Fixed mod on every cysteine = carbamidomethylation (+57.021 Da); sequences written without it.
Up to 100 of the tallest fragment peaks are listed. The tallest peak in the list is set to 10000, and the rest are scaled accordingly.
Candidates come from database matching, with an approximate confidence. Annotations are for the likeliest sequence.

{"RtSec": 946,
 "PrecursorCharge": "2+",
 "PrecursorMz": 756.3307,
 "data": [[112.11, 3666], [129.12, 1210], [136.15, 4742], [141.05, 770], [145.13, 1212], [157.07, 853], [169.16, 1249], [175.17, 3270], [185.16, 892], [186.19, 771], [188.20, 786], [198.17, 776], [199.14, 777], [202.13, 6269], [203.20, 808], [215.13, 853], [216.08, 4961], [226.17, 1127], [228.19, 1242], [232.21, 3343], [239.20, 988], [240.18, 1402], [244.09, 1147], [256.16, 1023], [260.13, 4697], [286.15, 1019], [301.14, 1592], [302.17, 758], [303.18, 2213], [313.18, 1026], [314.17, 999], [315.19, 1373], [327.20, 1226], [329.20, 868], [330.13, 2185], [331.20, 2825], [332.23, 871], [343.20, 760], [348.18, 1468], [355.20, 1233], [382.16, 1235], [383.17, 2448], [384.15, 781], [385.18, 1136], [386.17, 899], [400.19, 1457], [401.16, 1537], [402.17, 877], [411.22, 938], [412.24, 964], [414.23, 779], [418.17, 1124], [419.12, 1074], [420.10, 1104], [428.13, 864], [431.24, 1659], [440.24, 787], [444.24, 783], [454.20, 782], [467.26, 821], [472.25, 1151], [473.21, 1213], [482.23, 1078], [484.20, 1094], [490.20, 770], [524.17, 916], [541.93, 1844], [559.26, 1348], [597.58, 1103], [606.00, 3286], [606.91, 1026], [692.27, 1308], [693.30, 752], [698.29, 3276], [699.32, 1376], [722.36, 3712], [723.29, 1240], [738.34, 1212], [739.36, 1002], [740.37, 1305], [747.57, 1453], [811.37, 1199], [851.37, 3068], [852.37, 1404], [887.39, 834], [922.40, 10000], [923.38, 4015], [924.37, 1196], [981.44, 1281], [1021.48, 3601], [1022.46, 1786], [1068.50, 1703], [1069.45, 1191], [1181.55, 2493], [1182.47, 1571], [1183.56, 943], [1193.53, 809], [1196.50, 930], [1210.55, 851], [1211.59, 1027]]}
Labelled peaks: imm Y = 136.15; b2+ = 145.13; y1-H2O+ = 157.07; y1+ = 175.17; y2-NH3+ = 215.13; y2+ = 232.21; b3+ = 260.13; y3-NH3+ = 286.15; y3+ = 303.18; b4-H2O+ = 313.18; b4+ = 331.20; y4-NH3+ = 414.23; y4+ = 431.24; b5-H2O+ = 473.21; y5+ = 559.26; y6+ = 722.36; y6+ isotope = 723.29; precursor-H2O++ = 747.57; y7+ = 851.37; y7+ isotope = 852.37; y8+ = 922.40; y8+ isotope = 923.38; y9+ = 1021.48; y9+ isotope = 1022.46; y10+ = 1181.55; y10+ isotope = 1182.47
Putative IDs:
1) SGDACVAEYQQAGR (0.99)
PTMs: only the fixed ones; Calculated mass: 1510.6471 Da; Explained intensity: 40%; Cleavages seen: 12 of 13; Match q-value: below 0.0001; Protein: Bifunctional ligase/repressor BirA (birA, A0A9Q7EG01); Protein positions: 103-116; Species: Escherichia coli; Stretches of unproven order: S1-G2

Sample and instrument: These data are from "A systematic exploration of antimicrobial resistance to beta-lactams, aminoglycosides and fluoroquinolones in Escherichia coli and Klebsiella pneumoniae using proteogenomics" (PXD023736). Biological source: Escherichia coli. Experimental condition: material: cell pellet; medium: Mueller-Hinton II broth; time: overnight culture. Enzyme used for proteolysis: trypsin. Which instrument and fragmentation? Orbitrap Fusion Lumos and HCD. Fragment m/z values are accurate only to about 0.5.